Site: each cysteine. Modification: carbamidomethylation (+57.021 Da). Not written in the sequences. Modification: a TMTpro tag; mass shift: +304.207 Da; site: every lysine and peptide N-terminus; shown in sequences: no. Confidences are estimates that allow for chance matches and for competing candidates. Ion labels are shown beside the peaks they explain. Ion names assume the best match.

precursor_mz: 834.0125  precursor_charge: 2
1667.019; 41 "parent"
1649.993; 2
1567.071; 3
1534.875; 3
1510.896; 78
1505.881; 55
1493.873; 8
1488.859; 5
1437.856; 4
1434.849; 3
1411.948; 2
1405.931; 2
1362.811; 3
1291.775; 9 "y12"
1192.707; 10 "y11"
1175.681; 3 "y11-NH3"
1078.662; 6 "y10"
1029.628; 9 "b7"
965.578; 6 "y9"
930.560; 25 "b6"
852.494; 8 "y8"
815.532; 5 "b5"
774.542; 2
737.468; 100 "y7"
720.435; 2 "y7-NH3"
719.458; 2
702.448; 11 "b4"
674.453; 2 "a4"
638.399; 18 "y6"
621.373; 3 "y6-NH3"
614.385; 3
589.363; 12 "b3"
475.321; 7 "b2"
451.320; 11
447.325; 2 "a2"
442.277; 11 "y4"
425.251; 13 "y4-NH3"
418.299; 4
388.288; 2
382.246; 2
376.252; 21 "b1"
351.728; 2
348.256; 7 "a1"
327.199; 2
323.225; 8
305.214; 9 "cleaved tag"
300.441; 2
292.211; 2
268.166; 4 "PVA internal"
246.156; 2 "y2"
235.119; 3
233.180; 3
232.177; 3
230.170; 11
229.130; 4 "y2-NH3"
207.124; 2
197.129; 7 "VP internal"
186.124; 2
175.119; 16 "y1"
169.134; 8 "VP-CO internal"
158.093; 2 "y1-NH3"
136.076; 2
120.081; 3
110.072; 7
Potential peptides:
#1 AVNLLDVPVPVAR: 99%
Molecular formula: C70[13C]7H132N18[15N]2O20
Share of listed intensity explained: 61%
From protein: Dynamin-1-like protein (DNM1L, O00429)
Position in protein: 622-634
Protein's organism: Homo sapiens
Cleavage: one end was not made by the enzyme
Order not fixed by the main ion series: P8-V9, P10-V11

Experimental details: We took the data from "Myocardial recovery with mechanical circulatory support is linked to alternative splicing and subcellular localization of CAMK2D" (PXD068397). This one is from Homo sapiens. Cleavage enzyme: trypsin. The mass spectrometer used for acquisition was Q Exactive HF-X. The software merged each recognised isotope cluster into one peak at charge 1.